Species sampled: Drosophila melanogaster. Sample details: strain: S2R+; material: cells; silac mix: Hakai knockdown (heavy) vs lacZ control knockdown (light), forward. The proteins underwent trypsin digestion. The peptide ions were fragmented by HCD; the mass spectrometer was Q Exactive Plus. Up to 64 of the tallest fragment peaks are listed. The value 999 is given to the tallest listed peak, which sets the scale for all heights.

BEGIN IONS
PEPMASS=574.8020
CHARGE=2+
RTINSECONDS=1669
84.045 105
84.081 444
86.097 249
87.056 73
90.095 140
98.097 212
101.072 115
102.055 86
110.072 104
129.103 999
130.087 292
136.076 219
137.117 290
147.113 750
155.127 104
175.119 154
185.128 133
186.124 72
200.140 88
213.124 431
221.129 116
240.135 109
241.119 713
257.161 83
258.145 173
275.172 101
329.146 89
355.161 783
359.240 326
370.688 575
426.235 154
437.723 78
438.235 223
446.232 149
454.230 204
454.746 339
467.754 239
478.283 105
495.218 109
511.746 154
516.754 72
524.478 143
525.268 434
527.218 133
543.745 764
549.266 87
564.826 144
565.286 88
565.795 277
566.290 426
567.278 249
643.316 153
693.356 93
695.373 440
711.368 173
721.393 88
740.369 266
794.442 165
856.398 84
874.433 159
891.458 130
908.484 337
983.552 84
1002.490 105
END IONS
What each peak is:
y1 147.113
y2 275.172
y3 438.235
y4 567.278
y5 695.373
y6 794.442
y7 908.484
y7^2 454.746
b2 241.119
b3 355.161
b4 454.230
b6 711.368
b7 874.433
b7^2 437.723
b8 1002.490
y1-H2O 129.103
y1-NH3 130.087
y2-H2O 257.161
y2-NH3 258.145
y4-H2O 549.266
y7-NH3 891.458
y7-NH3^2 446.232
b6-H2O 693.356
a1 98.097
a2 213.124
a4 426.235
parent-H2O^2 565.795
parent-NH3^2 566.290
int DNV 329.146
Imm-E-H2O 84.045
Imm-K-NH3 84.081
Imm-N 87.056
Imm-Q 101.072
Imm-E 102.055
Imm-Y 136.076
Possible peptides:
1. [Delta:H(2)C(2)]-VDNVKEYQK: likely